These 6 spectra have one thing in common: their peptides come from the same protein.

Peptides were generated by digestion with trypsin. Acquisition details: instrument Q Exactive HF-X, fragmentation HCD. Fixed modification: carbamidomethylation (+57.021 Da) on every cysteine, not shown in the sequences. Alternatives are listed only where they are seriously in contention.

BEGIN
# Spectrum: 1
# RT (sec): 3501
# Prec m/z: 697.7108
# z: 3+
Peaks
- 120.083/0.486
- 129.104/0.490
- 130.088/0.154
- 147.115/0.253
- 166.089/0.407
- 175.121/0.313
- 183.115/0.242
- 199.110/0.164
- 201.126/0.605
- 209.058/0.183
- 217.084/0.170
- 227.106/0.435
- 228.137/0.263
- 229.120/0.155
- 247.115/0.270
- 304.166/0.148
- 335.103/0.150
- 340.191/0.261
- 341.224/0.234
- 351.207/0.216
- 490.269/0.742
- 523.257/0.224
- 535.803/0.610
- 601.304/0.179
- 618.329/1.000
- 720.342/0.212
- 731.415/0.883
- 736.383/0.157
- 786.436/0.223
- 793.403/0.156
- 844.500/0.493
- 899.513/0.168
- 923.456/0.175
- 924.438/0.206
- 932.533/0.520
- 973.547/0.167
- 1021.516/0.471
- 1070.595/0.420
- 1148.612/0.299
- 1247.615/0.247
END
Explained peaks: y1 +R = 175.121; y2 +E = 304.166; y4 +SV = 490.269; y5 +Q = 618.329; y6 +L = 731.415; y7 +L = 844.500; y8 +E = 973.547; y9 +P = 1070.595; y9 2+ = 535.803; b6 = 736.383; b7 +G = 793.403; b9 +LD = 1021.516; b11 +PE = 1247.615; y5-NH3 = 601.304; PE-CO internal = 199.110; LD-CO internal = 201.126; SE internal = 217.084; PE internal = 227.106; LD internal = 229.120; PEL internal = 340.191; imm. F = 120.083
Best candidate: MKFSELGLDPELLQSVER
Estimated probability: 98%
Other contenders: none

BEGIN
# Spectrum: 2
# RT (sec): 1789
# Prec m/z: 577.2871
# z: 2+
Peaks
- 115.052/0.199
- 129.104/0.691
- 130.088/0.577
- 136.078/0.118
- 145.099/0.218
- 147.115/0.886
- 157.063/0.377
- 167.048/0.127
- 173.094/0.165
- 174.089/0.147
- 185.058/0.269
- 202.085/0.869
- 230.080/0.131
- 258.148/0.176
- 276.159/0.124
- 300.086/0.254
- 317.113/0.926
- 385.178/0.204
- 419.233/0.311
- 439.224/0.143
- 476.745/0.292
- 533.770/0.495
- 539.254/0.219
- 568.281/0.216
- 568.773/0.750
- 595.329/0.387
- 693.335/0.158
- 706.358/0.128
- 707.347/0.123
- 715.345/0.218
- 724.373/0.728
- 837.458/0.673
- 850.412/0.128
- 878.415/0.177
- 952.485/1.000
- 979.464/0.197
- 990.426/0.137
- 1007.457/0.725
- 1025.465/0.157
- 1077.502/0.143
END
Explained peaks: y1 +K = 147.115; y2 +E = 276.159; y3 +Y = 439.224; y4 +R = 595.329; y5 +E = 724.373; y6 +L = 837.458; y6 2+ = 419.233; y7 +D = 952.485; y7 2+ = 476.745; y8 2+ +N = 533.770; b2 +SN = 202.085; b3 +D = 317.113; b6 +LER = 715.345; b7 +Y = 878.415; b8 +E = 1007.457; y1-H2O = 129.104; y1-NH3 = 130.088; y2-H2O = 258.148; y5-H2O = 706.358; y5-NH3 = 707.347; b2-NH3 = 185.058; b3-NH3 = 300.086; b8-NH3 = 990.426; a2 = 174.089; a7 = 850.412; a8 = 979.464; precursor-H2O 2+ = 568.281; precursor-NH3 2+ = 568.773; ND internal = 230.080; imm. Y = 136.078
Best candidate: SNDLERYEK
Estimated probability: 99%
Other contenders: none

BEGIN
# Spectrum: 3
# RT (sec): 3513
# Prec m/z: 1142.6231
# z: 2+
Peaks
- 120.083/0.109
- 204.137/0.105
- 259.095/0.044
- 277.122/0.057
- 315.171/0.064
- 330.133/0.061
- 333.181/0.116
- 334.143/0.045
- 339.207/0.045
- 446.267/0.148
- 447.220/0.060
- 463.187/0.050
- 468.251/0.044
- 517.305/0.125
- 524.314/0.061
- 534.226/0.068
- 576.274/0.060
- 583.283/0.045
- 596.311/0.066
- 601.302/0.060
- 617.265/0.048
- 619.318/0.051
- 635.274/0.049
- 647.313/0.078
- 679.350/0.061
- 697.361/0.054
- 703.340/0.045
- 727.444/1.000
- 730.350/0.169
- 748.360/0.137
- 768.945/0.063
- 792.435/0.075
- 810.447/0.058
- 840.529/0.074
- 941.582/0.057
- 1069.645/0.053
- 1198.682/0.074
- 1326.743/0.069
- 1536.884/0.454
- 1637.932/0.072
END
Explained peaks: y2 +GK = 204.137; y3 +E = 333.181; y4 +L = 446.267; y5 +A = 517.305; y7 +PL = 727.444; y8 +I = 840.529; y9 +T = 941.582; y10 +Q = 1069.645; y11 +E = 1198.682; y12 +Q = 1326.743; y14 +PI = 1536.884; y14 2+ = 768.945; y15 +T = 1637.932; b5 = 576.274; b6 +A = 647.313; b7 +T = 748.360; y3-H2O = 315.171; b7-H2O = 730.350; a6 = 619.318; EE internal = 259.095; FE internal = 277.122; EEA internal = 330.133; GFE internal = 334.143; PIQ internal = 339.207; GFEE internal = 463.187; PIQE internal = 468.251; PLALE internal = 524.314; PIQEQ internal = 596.311; PIQEQT internal = 697.361; imm. F = 120.083
Best candidate: LGFEEATPIQEQTIPLALEGK
Estimated probability: 99%
Other contenders: none

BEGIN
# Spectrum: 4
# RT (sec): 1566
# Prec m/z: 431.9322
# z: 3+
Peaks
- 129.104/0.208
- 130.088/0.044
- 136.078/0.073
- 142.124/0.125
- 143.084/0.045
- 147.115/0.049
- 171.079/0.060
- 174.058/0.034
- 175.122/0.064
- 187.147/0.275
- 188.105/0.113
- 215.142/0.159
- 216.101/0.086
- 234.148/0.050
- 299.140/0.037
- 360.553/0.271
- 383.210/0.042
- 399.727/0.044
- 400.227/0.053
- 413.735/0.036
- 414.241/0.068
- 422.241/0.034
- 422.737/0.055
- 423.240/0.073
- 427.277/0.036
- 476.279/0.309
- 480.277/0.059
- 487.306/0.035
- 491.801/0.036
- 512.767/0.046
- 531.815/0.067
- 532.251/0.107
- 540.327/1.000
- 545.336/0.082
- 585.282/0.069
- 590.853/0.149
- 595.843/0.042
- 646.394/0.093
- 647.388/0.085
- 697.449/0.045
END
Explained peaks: y1 +K = 147.115; y4 +PSR = 487.306; y6 +PL = 697.449; y7 2+ +R = 427.277; y8 2+ +E = 491.801; y9 2+ +P = 540.327; y9 3+ = 360.553; y10 2+ +T = 590.853; b2 +IT = 215.142; y1-H2O = 129.104; y1-NH3 = 130.088; y9-NH3 2+ = 531.815; a2 = 187.147; PER internal = 383.210
Best candidate: ITPERPLPSRK
Estimated probability: 99%
Other contenders: none

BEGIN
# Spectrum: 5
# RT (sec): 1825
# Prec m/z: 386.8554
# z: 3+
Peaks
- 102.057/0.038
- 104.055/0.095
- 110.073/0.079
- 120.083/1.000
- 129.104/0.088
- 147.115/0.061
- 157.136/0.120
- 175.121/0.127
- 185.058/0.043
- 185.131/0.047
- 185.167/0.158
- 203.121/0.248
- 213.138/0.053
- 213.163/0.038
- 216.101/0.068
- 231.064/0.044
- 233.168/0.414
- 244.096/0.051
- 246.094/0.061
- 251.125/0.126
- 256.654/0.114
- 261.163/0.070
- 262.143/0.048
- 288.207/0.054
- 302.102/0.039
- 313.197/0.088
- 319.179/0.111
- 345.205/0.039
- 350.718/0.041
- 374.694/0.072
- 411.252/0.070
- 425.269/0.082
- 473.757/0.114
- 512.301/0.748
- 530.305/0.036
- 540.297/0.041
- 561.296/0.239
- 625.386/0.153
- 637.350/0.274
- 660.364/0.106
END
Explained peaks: y1 +R = 175.121; y3 +HV = 411.252; y4 +E = 540.297; y5 +P = 637.350; y5 2+ = 319.179; y6-H2O 2+ = 374.694; a2 = 251.125; imm. E = 102.057; imm. M = 104.055; imm. H = 110.073; imm. F = 120.083
Best candidate: FMNEPEHVR
Estimated probability: 99%
Other contenders: none

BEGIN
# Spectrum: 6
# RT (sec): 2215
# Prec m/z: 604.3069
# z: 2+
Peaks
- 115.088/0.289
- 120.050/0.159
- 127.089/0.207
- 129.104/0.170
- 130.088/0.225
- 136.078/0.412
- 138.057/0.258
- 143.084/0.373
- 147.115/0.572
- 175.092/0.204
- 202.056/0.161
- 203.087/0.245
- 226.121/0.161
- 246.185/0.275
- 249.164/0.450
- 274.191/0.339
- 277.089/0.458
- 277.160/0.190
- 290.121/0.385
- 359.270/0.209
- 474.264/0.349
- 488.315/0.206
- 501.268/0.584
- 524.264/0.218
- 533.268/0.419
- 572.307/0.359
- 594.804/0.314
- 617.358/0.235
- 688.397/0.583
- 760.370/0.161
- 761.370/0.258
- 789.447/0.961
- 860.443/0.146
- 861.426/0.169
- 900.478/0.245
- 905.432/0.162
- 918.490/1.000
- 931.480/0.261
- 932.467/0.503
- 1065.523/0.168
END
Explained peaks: y1 +K = 147.115; y2 +V = 246.185; y3 +L = 359.270; y4 +E = 488.315; y5 +E = 617.358; y6 +A = 688.397; y7 +T = 789.447; y8 +E = 918.490; y9 +M(ox) = 1065.523; y9 2+ = 533.268; b2 +AA = 143.084; b3 +M(ox) = 290.121; y1-H2O = 129.104; y1-NH3 = 130.088; y8-H2O = 900.478; y9-CH4SO 2+ = 501.268; y9-H2O 2+ = 524.264; b3-CH4SO = 226.121; a2 = 115.088; precursor-CH4SO 2+ = 572.307; M(ox)E internal = 277.089
Best candidate: AAM(ox)ETAEELVK
Estimated probability: 99%
Other contenders: none

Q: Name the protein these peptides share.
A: DEAD-box ATP-dependent RNA helicase CshA (cshA, A0AAW9JPV5, Carnobacterium maltaromaticum).

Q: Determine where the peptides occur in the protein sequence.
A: MKFSELGLDPELLQSVER (1-18), LGFEEATPIQEQTIPLALEGK (19-39), FMNEPEHVR (195-203), AAMETAEELVK (380-390), SNDLERYEK (391-399), ITPERPLPSRK (432-442).

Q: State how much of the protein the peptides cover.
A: Residue count: 79 covered of 541 total (15%).